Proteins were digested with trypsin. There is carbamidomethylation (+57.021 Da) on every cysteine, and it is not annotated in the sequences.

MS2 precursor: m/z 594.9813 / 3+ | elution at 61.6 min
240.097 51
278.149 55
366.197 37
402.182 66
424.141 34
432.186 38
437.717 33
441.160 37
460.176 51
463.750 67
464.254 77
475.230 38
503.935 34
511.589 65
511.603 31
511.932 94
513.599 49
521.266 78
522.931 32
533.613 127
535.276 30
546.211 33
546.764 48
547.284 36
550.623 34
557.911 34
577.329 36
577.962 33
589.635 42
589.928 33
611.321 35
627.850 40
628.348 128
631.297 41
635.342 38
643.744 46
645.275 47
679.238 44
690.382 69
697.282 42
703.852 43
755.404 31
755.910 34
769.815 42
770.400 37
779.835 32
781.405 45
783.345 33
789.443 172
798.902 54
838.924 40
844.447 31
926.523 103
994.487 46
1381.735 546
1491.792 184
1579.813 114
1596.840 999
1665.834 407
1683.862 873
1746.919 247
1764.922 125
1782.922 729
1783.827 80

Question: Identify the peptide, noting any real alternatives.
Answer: VSSQQDIVHVAELVMK, 0.99

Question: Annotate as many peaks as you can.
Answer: 278.149 y2, 463.750 y8^2, 464.254 y8^2+i, 503.935 y13^3, 547.284 b10^2, 645.275 b6, 690.382 y6, 703.852 b13^2, 755.404 y13^2, 755.910 y13^2+i, 789.443 y7, 926.523 y8, 994.487 b9, 1381.735 y12, 1491.792 y13-H2O, 1579.813 y14-NH3, 1596.840 y14, 1665.834 y15-H2O, 1683.862 y15, 1782.922 prec